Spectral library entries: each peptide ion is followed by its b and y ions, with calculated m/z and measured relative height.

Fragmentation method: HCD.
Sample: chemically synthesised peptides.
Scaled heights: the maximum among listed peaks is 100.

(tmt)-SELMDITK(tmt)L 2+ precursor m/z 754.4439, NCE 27
317.202 17 b1
446.245 41 b2
489.360 17 y2
559.329 28 b3
590.407 28 y3
688.897 100 b8(2+)
690.369 23 b4
703.492 82 y4
805.396 94 b5
818.518 24 y5
918.480 14 b6
949.559 22 y6
1019.528 8 b7
1062.643 15 y7
1191.686 9 y8

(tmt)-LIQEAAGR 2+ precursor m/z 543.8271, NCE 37
175.119 100 y1
232.140 5 y2
303.178 5 y3
343.254 66 b1
374.215 47 y4
456.338 33 b2
503.257 10 y5
584.397 31 b3
631.316 24 y6
713.440 59 b4
744.400 80 y7
784.477 39 b5
855.514 23 b6
912.535 35 b7

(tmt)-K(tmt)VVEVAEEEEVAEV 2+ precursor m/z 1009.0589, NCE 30
247.129 1 y2
587.428 1 b1
607.381 9 b7(2+)
671.903 15 b8(2+)
686.497 1 b2
736.424 35 b9(2+)
785.565 2 b3
800.945 100 b10(2+)
850.480 42 b11(2+)
885.998 24 b12(2+)
914.608 3 b4
950.519 13 b13(2+)
1013.676 2 b5
1084.713 3 b6
1213.756 3 b7
1342.798 3 b8
1471.841 2 b9
1600.883 3 b10

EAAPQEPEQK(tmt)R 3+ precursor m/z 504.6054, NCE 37
175.119 20 y1
201.087 18 b2
330.721 9 y3(2+)
443.769 78 y5(2+)
508.290 43 y6(2+)
572.320 67 y7(2+)
620.846 100 y8(2+)
656.365 15 y9(2+)
691.883 3 y10(2+)
886.531 18 y5
1015.573 5 y6

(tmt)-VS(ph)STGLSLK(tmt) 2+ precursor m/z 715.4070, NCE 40
329.239 51 b1
376.276 100 y1
489.360 31 y2
576.392 37 y3
689.476 7 y4
746.497 20 y5
847.545 8 y6
934.577 12 y7

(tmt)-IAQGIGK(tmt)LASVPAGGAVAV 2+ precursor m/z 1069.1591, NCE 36
118.086 1 y1
189.123 7 y2
288.192 2 y3
343.254 43 b1
414.291 25 b2
542.350 16 b3
599.371 12 b4
641.362 19 y8
655.932 36 b9(2+)
699.448 100 b10(2+)
712.456 11 b5
748.982 75 b11(2+)
769.477 4 b6
797.508 3 b12(2+)
833.027 13 b13(2+)
861.538 8 b14(2+)
890.048 25 b15(2+)
925.567 35 b16(2+)
975.101 16 b17(2+)
1010.620 7 b18(2+)
1126.735 9 b7
1239.819 6 b8
1310.856 6 b9
1397.888 7 b10
1496.956 5 b11

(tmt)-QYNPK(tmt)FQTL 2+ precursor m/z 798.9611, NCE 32
132.102 2 y1
233.150 2 y2
358.229 73 b1
361.208 2 y3
481.797 1 y6(2+)
521.292 35 b2
545.326 45 b5(2+)
618.861 47 b6(2+)
635.335 68 b3
682.890 100 b7(2+)
733.414 71 b8(2+)
865.534 4 y5
962.587 54 y6
1076.630 21 y7
1089.646 3 b5
1236.714 3 b6
1239.693 25 y8

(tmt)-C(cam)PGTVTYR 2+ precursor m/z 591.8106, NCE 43
175.119 88 y1
338.182 16 y2
390.201 100 b1
397.214 2 y7(2+)
439.230 10 y3
538.298 6 y4
544.275 17 b3
639.346 3 y5
645.323 56 b4
696.367 9 y6
744.391 24 b5
793.420 71 y7
845.439 14 b6

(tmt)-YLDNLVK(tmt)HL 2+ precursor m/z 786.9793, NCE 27
269.161 19 y2
393.234 21 b1
506.318 17 b2
621.345 68 b3
626.419 26 y3
652.903 67 b7(2+)
721.432 100 b8(2+)
725.487 17 y4
735.387 7 b4
848.472 19 b5
947.540 14 b6
952.614 62 y6
1067.641 15 y7
1180.725 16 y8

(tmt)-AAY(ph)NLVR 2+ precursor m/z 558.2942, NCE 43
175.119 100 y1
274.187 16 y2
301.207 32 b1
372.244 30 b2
387.271 6 y3
501.314 3 y4
615.274 16 b3
729.317 59 b4
744.344 2 y5
815.381 12 y6
842.401 20 b5

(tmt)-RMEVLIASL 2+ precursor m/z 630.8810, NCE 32
132.102 10 y1
219.134 38 y2
290.171 9 y3
373.215 10 b4(2+)
403.255 2 y4
429.757 53 b5(2+)
486.299 84 b6(2+)
517.312 2 b2
521.818 100 b7(2+)
565.334 54 b8(2+)
646.354 5 b3
745.423 5 b4
858.507 23 b5
971.591 19 b6
1042.628 16 b7
1129.660 3 b8